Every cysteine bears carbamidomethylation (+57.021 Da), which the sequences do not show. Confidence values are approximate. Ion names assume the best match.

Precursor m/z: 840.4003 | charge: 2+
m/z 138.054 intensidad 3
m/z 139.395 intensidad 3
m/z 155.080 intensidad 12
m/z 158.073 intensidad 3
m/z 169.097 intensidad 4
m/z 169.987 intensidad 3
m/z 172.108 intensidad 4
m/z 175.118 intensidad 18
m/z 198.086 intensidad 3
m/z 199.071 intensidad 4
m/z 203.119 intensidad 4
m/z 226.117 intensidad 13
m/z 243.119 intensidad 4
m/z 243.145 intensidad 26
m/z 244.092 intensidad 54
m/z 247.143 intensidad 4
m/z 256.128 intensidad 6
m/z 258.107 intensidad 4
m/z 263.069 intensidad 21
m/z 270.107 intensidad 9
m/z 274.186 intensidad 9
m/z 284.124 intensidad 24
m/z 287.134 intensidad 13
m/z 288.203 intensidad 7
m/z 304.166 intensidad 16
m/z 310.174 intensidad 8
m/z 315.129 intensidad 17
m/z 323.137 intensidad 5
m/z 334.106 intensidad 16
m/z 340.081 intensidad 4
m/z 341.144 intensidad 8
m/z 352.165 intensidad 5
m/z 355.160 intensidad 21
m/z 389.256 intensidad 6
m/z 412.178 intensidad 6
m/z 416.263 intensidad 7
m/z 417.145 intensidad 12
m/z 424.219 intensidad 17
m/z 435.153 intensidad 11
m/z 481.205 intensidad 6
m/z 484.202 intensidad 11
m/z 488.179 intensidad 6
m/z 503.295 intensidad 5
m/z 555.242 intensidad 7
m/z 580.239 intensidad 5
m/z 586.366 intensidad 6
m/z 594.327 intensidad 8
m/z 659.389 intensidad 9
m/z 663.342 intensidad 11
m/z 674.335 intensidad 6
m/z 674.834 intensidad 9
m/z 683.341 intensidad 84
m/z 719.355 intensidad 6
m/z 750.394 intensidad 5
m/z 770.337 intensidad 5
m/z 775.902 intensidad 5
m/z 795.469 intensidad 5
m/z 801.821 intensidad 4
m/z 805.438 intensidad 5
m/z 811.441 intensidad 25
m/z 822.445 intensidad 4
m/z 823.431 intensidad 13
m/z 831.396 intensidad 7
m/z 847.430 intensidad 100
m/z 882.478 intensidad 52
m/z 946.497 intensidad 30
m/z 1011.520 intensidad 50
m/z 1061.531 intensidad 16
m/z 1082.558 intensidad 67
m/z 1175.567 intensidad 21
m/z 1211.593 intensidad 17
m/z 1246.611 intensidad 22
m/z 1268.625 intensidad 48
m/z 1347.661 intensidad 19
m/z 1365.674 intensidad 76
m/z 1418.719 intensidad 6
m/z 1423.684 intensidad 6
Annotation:
  155.080 internal PG
  169.097 internal AP
  175.118 y1
  226.117 internal APG
  244.092 b3
  258.107 internal GEA
  284.124 internal DAP
  287.134 a4
  288.203 y2
  315.129 b4
  341.144 internal GDAP
  355.160 internal APGE
  412.178 b5
  416.263 y3
  484.202 internal PGEAE
  555.242 internal PGEAEA
  580.239 b7-H2O
  586.366 y5
  674.335 y14-H2O++
  674.834 y14-H2O++ isotope
  683.341 y14++
  811.441 y8
  831.396 precursor-H2O++
  882.478 y9
  1011.520 y10
  1082.558 y11
  1211.593 y12
  1268.625 y13
  1347.661 y14-H2O
  1365.674 y14
Peptide: AGDAPGEAEAD(-h2o)GAGLQLR
Conf.: 85%
Mods: dehydration on D11 | Elemental formula: C69H110N22O27 | Protein's organism: Homo sapiens

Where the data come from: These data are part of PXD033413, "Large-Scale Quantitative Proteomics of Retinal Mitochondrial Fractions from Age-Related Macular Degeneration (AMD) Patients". Species sampled: Homo sapiens. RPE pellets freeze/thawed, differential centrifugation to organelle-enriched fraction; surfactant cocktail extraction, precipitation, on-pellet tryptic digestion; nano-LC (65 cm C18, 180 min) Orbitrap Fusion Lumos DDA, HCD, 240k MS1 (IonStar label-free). Recorded for this sample: material: retinal pigment epithelium, organelle-enriched fraction; clinical group: no AMD (Minnesota Grading System stage 1). Enzyme used for proteolysis: trypsin. Source instrument: Orbitrap Fusion Lumos.